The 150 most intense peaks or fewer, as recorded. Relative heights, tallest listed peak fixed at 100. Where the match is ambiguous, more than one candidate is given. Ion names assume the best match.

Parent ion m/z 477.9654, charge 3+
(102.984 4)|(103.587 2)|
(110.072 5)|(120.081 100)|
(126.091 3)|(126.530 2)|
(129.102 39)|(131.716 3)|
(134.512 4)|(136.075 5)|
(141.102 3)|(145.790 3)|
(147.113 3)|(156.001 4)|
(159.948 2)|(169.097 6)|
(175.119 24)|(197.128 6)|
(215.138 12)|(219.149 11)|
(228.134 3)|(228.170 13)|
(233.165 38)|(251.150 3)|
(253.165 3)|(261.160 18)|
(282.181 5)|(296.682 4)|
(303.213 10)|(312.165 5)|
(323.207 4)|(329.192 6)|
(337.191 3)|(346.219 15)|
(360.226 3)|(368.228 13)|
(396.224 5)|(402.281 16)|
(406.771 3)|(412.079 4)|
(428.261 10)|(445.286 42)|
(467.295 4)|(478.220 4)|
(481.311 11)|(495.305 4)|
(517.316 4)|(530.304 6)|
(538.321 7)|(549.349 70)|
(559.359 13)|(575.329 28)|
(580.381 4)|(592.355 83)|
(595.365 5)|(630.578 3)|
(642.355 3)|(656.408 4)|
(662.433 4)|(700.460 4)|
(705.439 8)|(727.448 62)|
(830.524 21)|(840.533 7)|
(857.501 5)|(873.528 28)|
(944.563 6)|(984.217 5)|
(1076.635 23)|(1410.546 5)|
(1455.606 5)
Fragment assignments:
mz,ion
175.119,y1
346.219,y2
445.286,y3
592.355,y4
296.682,y4 2+
705.439,y5
873.528,y7
944.563,y8
261.160,b2
360.226,b3
559.359,b5
656.408,b6
727.448,b7
840.533,b8
329.192,y2-NH3
428.261,y3-NH3
575.329,y4-NH3
233.165,a2
141.102,int(AP-CO)
169.097,int(AP)
228.170,int(VK)
282.181,int(PAI)
368.228,int(KAPA)
120.081,imm(F)
Peptide candidates:
* LFVKAPAIFVK(carb)R - very likely
Chemical formula: C70H114N18O14; Theoretical neutral mass: 1430.8762 Da; Explained intensity: 60%; Backbone bonds with an ion: 10 of 11; Protein match: Titin (Ttn, A2ASS6); Residues: 8750-8761; Species: Mus musculus; Order not shown by the fragments: L1-F2

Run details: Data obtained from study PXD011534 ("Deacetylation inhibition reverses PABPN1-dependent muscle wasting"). Species: Mus musculus. The study asks how reduced PABPN1 levels cause muscle wasting by comparing proteome and acetylome of mouse muscles expressing shRNA against PABPN1 with control muscles. Acetylated peptides were enriched with anti-acetyl-lysine beads and analysed alongside total proteomes. Experimental condition: genotype: PABPN1 knockdown (shRNA); extract: acetyl-lysine peptide enrichment. The digesting enzyme was trypsin. What were the spectra measured on? Q Exactive.